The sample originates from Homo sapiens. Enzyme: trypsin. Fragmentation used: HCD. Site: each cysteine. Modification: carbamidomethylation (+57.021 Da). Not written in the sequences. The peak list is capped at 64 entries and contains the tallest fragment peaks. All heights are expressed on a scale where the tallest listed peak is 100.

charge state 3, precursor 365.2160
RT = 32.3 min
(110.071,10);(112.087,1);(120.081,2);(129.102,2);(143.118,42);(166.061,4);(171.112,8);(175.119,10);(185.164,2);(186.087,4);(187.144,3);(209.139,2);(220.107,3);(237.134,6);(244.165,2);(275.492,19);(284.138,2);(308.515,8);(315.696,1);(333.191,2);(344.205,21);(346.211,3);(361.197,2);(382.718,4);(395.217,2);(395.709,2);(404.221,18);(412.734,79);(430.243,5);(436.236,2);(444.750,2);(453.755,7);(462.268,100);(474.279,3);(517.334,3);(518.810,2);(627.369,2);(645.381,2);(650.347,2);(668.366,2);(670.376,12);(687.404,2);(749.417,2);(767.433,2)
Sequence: GLVHGRLWR, probability 99%
Formula: C50H80N18O10
Monoisotopic mass: 1092.6305 Da
Precursor error: -3.9 ppm
Cleavages seen: 8 of 8
From protein: Acyl-coenzyme A thioesterase 8 (ACOT8, O14734)
Residues: 285-293
Taxon: Homo sapiens
Observed mass: 1092.626 Da
Order not shown by the fragments: none
Assignments: {"110.071": "immonium H", "112.087": "immonium R-NH3", "143.118": "a2", "171.112": "b2", "175.119": "y1", "209.139": "VH-CO internal", "237.134": "VH internal", "275.492": "y6 3+", "308.515": "y7 3+", "315.696": "y4 2+", "344.205": "y5 2+", "346.211": "y8 3+", "361.197": "y2", "404.221": "y6-NH3 2+", "412.734": "y6 2+", "453.755": "y7-NH3 2+", "462.268": "y7 2+", "474.279": "y3", "518.810": "y8 2+", "670.376": "y5-NH3", "687.404": "y5"}